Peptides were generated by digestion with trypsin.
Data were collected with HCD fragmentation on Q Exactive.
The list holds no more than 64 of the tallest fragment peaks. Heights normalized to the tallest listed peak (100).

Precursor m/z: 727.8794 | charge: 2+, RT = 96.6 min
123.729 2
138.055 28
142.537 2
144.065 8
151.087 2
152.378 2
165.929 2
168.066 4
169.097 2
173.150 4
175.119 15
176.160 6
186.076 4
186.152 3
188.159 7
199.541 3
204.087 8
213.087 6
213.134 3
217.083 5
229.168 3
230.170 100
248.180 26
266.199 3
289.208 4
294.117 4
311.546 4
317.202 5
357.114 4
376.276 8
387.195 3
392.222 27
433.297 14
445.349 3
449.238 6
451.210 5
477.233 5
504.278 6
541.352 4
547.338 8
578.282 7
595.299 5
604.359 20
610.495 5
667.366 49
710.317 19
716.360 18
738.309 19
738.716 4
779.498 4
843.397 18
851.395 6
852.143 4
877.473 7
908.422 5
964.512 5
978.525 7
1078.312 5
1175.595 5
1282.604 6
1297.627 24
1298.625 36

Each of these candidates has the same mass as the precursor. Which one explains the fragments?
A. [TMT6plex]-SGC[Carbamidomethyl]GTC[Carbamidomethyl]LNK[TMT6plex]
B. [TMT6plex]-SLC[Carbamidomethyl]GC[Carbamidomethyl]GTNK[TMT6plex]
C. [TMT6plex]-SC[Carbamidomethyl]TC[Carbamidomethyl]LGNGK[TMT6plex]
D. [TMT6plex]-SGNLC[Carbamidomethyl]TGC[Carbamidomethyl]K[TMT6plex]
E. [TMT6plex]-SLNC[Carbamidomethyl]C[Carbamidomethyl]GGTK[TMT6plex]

Result: C, [TMT6plex]-SC[Carbamidomethyl]TC[Carbamidomethyl]LGNGK[TMT6plex].

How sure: very high
Ion assignments: 376.276 (y1); 433.297 (y2); 547.338 (y3); 604.359 (y4); 877.473 (y6); 978.525 (y7); 317.202 (b1); 477.233 (b2); 578.282 (b3); 738.309 (b4); 851.395 (b5); 908.422 (b6); 289.208 (a1); 449.238 (a2); 710.317 (a4); 230.170 (cleaved tag)